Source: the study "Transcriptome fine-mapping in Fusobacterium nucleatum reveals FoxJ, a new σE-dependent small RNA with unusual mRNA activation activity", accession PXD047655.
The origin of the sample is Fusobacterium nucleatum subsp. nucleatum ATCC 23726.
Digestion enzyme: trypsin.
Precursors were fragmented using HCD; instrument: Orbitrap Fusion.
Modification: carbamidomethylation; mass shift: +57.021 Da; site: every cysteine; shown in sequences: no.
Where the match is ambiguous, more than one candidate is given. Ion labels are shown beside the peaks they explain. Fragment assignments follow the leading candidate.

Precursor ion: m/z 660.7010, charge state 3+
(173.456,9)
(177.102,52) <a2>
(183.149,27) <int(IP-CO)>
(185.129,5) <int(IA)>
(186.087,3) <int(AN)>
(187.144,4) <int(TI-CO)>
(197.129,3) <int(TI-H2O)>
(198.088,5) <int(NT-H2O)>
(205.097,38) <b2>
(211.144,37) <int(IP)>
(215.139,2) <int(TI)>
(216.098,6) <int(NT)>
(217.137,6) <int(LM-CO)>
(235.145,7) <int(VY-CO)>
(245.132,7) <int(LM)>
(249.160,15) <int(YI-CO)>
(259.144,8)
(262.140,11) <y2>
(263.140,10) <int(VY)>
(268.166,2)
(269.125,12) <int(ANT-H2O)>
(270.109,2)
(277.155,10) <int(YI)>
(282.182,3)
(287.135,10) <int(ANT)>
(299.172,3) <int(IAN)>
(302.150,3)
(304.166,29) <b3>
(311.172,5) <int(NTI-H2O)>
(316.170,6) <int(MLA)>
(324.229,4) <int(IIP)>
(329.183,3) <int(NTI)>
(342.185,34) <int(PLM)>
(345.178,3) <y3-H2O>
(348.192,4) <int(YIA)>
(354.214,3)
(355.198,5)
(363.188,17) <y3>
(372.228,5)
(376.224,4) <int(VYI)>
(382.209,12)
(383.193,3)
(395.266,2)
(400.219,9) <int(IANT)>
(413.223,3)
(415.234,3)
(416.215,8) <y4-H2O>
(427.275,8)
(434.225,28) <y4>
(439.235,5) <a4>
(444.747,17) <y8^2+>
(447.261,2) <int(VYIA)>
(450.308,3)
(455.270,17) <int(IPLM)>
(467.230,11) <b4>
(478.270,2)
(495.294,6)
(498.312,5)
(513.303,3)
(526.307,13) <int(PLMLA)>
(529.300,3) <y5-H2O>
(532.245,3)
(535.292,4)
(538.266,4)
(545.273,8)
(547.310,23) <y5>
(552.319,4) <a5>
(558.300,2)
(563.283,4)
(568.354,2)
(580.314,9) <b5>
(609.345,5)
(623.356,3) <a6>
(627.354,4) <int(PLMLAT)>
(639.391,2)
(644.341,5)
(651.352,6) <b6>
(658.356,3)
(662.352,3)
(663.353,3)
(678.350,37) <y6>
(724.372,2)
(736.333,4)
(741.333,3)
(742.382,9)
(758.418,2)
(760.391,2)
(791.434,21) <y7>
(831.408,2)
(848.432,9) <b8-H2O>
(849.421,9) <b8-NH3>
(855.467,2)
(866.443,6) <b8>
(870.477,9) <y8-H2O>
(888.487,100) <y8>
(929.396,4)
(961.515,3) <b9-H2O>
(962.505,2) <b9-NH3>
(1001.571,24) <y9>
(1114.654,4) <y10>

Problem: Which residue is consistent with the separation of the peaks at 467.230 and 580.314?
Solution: The gap equals 113.084 and corresponds to leucine or isoleucine (L/I), which has a residue mass of 113.084.

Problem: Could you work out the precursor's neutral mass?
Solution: 1979.081 Da = 3 × (m/z − 1.00728).

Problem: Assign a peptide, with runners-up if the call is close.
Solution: GFVYIANTIIPLMLATDK
ID confidence: very high, 99%
Competing matches: none

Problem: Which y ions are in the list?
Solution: y2, y3, y4, y5, y6, y7, y8, y9 and y10.

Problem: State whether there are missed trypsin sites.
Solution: Zero.